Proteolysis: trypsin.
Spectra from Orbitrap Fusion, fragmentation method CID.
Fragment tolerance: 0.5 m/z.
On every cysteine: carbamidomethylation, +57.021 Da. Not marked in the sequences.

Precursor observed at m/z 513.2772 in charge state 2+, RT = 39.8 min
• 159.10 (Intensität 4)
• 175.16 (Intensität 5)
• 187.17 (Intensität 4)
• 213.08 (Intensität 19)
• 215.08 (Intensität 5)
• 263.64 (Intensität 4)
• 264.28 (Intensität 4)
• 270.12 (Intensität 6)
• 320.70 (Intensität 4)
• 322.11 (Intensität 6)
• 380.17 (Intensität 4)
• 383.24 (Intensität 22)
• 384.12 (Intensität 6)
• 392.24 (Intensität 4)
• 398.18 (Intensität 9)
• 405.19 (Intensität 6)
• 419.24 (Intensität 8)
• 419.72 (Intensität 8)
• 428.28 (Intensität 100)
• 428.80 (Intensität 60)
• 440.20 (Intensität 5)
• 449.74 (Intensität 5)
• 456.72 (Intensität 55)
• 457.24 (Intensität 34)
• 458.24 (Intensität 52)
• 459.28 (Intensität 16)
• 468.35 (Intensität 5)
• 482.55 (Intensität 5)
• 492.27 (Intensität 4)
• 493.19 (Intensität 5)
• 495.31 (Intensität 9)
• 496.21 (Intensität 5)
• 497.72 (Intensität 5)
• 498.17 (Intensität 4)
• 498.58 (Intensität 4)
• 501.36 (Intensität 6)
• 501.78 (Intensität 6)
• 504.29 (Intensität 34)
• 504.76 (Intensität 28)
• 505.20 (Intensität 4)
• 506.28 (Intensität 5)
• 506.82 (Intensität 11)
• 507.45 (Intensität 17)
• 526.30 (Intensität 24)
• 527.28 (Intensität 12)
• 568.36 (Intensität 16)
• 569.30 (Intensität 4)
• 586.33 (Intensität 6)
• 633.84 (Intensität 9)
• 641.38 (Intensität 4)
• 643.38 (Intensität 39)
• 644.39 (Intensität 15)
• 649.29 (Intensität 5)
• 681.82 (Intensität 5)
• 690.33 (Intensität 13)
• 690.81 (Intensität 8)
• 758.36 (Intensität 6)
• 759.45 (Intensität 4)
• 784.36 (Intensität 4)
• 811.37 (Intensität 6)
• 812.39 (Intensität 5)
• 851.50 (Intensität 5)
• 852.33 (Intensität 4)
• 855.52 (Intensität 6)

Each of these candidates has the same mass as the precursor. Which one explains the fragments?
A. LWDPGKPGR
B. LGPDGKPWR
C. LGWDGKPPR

Answer B: LGPDGKPWR. Matched b and y ions by option: 6 for A, 14 for B and 6 for C.

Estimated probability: 99%
Ion assignments: 159.10 (Imm-W) | 175.16 (y1) | 383.24 (b4) | 384.12 (b4+i) | 428.28 (y7^2) | 456.72 (y8^2) | 458.24 (y3) | 459.28 (y3+i) | 504.29 (p-H2O^2) | 568.36 (b6) | 586.33 (y4) | 643.38 (y5) | 644.39 (y5+i) | 758.36 (y6) | 759.45 (y6+i) | 851.50 (b8) | 855.52 (y7)